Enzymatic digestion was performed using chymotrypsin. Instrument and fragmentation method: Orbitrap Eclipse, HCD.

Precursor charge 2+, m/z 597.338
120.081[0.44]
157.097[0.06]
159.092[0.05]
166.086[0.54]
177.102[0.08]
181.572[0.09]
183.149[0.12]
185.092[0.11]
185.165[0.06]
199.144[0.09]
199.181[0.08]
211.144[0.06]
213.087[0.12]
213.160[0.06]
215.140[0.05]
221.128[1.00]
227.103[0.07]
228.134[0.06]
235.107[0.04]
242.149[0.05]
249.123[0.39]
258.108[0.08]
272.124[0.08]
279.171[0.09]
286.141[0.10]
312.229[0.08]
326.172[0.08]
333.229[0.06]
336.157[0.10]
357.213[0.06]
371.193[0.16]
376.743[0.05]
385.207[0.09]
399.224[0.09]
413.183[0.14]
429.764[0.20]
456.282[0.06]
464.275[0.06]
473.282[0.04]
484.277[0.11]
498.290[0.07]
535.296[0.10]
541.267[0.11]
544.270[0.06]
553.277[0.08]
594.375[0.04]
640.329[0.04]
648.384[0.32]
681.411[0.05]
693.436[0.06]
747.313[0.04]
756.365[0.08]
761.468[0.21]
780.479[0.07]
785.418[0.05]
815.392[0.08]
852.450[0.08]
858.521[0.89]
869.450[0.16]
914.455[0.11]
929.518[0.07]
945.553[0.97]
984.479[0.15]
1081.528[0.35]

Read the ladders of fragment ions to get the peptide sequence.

Since the precursor at m/z 597.338 has charge 2+, its neutral mass is 1192.661 Da.

The y series is read from the C-terminus and starts from water plus a proton (19.018):
y1 166.086: +147.068 = F
y ion 535.296: +369.210 = an open gap
y ion 648.384: +113.088 = L/I
y ion 761.468: +113.084 = L/I
y ion 858.521: +97.053 = P
y ion 945.553: +87.032 = S
From the last y ion to the whole peptide (MH+): 248.12 = a gap (could be F + T, in either order)

b series from the N-terminal end, starting value H+ (1.007):
b2 249.123: +248.116 = a gap (could be F + T, in either order)
b3 336.157: +87.034 = S
b ion 929.518: +593.361 = an open gap
From the final b ion to the whole peptide (MH+ minus water): 246.14 = a gap (could be F + V, in either order)

The complement of y 535.296 lies 270.14 from b 929.518: a gap (could be N + R, in either order)
The complement of y 166.086 lies 99.07 from b 929.518: V

Partial sequence: <248.116>SPLL<270.14>VF. L stands for leucine or isoleucine, which have the same mass.

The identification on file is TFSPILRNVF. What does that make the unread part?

TF accounts for the 248.116 gap (calc. 248.116).
RN accounts for the 270.14 gap (calc. 270.144).
The peptide's calculated mass is 1192.660 Da.

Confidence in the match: 99%
Marked peaks: 166.086 [y1]; 535.296 [y4]; 648.384 [y5]; 761.468 [y6]; 858.521 [y7]; 429.764 [y7²⁺]; 945.553 [y8]; 473.282 [y8²⁺]; 249.123 [b2]; 336.157 [b3]; 929.518 [b8]; 464.275 [y8-H2O²⁺]; 221.128 [a2]; 157.097 [int(SP-CO)]; 183.149 [int(PI-CO)]; 185.092 [int(SP)]; 211.144 [int(PI)]; 235.107 [int(FS)]; 594.375 [int(PILRN)]; 693.436 [int(PILRNV)]; 120.081 [Imm-F]